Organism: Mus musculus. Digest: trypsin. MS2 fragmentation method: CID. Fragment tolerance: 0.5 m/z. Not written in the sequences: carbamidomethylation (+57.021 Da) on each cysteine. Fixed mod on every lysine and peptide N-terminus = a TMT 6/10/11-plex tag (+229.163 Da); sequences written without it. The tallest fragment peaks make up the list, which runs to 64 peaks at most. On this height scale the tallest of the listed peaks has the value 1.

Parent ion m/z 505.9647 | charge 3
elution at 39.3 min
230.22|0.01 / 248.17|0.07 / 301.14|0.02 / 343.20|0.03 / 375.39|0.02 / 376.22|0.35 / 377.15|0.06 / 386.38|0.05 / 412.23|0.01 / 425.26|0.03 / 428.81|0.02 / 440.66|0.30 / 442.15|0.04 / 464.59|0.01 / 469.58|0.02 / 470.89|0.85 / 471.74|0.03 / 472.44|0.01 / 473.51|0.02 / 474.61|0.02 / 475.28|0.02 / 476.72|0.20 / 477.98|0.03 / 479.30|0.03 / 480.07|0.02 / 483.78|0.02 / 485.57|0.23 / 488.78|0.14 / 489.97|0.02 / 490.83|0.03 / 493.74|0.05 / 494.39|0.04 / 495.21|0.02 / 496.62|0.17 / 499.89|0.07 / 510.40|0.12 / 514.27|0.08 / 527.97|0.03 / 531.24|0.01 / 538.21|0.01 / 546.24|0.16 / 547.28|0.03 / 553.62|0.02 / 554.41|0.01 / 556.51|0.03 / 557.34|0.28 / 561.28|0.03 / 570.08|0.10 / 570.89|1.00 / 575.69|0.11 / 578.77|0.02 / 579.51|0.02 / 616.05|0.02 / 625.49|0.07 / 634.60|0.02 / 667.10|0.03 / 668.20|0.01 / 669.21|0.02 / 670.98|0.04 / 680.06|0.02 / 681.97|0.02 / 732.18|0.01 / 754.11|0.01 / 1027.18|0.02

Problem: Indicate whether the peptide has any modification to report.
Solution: No.

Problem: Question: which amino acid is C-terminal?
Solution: The residue is lysine (K).

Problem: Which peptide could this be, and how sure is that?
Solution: GPSPVSSEGIK, 95%

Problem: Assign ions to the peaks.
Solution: 570.89: b10^2 | 470.89: b3 | 376.22: y1 | 485.57: b8^2 | 476.72: b8-H2O^2 | 546.24: y3 | 514.27: b9^2 or y8-H2O^2 | 377.15: y1 iso1 | 667.10: b5 | 547.28: y3 iso1 | 425.26: y6^2 | 471.74: b3 iso1 | 474.61: y7^2 | 668.20: b5 iso1

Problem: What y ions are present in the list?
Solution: y1, y3, y6 and y7.